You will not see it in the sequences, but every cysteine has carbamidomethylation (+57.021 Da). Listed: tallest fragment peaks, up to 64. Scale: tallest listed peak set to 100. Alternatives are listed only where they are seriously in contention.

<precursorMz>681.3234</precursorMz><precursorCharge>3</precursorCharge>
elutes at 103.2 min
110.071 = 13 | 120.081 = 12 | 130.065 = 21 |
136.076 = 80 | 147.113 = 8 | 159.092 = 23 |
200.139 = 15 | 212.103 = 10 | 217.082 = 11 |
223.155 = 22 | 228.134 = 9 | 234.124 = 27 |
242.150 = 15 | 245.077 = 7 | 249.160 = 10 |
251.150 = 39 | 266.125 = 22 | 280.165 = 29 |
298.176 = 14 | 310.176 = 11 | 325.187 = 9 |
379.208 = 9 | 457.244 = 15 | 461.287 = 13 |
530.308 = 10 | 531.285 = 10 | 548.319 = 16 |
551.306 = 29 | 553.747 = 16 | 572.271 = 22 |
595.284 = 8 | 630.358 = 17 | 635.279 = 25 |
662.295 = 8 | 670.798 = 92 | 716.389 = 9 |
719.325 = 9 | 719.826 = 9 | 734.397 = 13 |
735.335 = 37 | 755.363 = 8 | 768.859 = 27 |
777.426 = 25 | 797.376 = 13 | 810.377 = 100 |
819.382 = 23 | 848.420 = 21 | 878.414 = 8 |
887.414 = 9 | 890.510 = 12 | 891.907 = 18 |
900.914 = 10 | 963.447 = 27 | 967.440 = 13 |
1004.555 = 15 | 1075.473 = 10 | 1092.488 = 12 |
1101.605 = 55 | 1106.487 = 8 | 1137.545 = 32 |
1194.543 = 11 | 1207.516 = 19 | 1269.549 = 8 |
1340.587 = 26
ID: HIPLSWTDEDLYDFYK
Confidence in the match: 99%
Elemental formula: C97H132N20O29
Calculated mass: 2040.9469 Da
Matched intensity: 37%
Bond coverage: 13 of 15
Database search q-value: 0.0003
Organism: Saccharomyces cerevisiae
Neutral mass: 2040.948 Da
Residues the ladder does not order: H1-I2, P3-L4
Annotation: 110.071 (imm H), 120.081 (imm F), 136.076 (imm Y), 147.113 (y1+), 159.092 (imm W), 223.155 (a2+), 251.150 (b2+), 280.165 (PLS-H2O internal), 298.176 (PLS internal), 310.176 (y2+), 457.244 (y3+), 461.287 (b4+), 530.308 (b5-H2O+), 548.319 (b5+), 572.271 (y4+), 716.389 (b6-H2O+), 734.397 (b6+), 735.335 (y5+), 848.420 (y6+), 963.447 (y7+), 1092.488 (y8+), 1194.543 (b10+), 1207.516 (y9+)

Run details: Sampled organism(s): Saccharomyces cerevisiae. Purified proteins crosslinked with BS3 (or EDC/NHS), resolved by SDS-PAGE, bands reduced, alkylated, digested with GluC plus trypsin or trypsin only; EASY-Spray 50 cm C18 nanoLC, Orbitrap Fusion Lumos, high/high MS and MS2 in Orbitrap. Sample details: material: recombinant full-length Sgo1 with condensin holo-complex; treatment: BS3 crosslinking; extract: gel band, GluC then trypsin digest. Protein digestion was performed with trypsin. Mass spectrometer: Orbitrap Fusion Lumos.